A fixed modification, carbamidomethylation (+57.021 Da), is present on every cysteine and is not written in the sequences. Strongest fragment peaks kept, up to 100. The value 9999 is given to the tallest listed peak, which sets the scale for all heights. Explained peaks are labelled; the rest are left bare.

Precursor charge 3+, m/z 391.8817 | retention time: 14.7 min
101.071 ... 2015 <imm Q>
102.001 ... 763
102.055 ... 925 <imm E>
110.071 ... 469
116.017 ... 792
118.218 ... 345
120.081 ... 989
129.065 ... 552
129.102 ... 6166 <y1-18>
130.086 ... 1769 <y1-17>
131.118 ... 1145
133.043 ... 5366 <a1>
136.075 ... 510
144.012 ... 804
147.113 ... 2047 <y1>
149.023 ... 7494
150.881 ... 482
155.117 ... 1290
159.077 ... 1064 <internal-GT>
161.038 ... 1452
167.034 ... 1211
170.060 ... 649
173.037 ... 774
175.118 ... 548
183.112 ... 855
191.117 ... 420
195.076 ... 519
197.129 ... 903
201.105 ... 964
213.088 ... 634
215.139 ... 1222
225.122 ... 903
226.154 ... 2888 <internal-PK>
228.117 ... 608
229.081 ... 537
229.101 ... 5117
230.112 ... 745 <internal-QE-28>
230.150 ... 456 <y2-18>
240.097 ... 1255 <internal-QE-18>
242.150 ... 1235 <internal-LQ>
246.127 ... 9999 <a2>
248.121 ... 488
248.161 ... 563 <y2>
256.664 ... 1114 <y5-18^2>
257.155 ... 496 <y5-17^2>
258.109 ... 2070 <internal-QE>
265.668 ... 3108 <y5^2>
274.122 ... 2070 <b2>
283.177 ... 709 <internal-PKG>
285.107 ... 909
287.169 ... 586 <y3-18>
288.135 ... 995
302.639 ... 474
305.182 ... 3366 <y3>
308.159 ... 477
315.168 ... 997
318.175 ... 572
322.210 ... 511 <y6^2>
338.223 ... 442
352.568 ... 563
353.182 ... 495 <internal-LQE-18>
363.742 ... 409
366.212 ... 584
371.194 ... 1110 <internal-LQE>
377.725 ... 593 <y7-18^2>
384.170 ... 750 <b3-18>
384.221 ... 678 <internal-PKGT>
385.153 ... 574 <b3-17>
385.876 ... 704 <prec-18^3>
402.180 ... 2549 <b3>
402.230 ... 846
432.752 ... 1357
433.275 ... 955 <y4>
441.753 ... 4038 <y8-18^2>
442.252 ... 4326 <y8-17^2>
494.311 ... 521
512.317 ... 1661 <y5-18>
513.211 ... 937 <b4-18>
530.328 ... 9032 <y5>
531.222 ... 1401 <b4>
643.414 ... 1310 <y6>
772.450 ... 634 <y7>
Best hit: CLQEIPKGTK
Match confidence: high
Could also be: none
Modified residues: only the fixed ones | Formula: C50H88N14O16S | Intensity explained: 66% | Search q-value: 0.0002 | Measured neutral mass: 1172.623 Da | Residues whose order the peaks leave open: C1-L2

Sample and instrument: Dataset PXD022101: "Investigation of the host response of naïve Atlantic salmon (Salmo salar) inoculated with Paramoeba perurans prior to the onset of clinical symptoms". Sample source (organism): Salmo salar. Peptides were generated by digestion with trypsin. Instrument and fragmentation method: Q Exactive, HCD.